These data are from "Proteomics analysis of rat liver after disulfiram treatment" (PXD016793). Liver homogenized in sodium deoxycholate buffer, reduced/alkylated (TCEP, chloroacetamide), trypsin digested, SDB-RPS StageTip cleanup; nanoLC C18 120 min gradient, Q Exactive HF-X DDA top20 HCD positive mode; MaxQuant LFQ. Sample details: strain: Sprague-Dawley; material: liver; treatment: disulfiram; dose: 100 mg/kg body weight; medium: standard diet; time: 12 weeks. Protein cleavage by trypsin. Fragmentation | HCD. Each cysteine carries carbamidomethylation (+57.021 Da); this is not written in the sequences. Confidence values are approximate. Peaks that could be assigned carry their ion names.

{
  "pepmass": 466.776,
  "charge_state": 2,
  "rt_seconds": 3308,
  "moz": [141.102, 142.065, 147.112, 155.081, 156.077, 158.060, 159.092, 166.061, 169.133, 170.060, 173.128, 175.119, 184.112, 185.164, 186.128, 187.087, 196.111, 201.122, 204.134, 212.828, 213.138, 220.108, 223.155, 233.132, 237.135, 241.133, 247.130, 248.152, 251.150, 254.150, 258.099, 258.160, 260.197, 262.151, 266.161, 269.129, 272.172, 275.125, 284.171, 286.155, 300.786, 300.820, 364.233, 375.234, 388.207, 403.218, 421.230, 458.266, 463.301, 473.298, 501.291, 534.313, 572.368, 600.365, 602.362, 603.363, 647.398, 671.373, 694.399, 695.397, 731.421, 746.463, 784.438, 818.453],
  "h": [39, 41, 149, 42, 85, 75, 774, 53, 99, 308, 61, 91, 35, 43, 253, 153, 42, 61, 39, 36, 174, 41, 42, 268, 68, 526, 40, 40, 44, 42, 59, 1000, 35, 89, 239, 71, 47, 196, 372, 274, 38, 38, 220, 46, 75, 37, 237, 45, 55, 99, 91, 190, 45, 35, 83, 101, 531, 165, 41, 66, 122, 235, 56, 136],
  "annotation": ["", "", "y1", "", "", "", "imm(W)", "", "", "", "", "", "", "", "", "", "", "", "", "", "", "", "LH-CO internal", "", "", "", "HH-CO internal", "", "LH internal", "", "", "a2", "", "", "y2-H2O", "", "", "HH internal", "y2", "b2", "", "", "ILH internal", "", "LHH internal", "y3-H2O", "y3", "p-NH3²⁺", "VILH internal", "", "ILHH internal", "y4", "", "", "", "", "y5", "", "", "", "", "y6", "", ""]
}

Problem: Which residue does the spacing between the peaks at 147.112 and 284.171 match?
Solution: Observed 137.059, residue mass 137.059, matched to histidine (H).

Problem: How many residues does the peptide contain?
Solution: 7 residues long.

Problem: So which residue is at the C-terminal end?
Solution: K, that is, lysine.

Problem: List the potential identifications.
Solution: WVILHHK [0.99]

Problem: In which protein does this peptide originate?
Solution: Cytochrome b5 (Cyb5a, P00173), residues 27 to 33 (not unique: other genes encoding it, 1).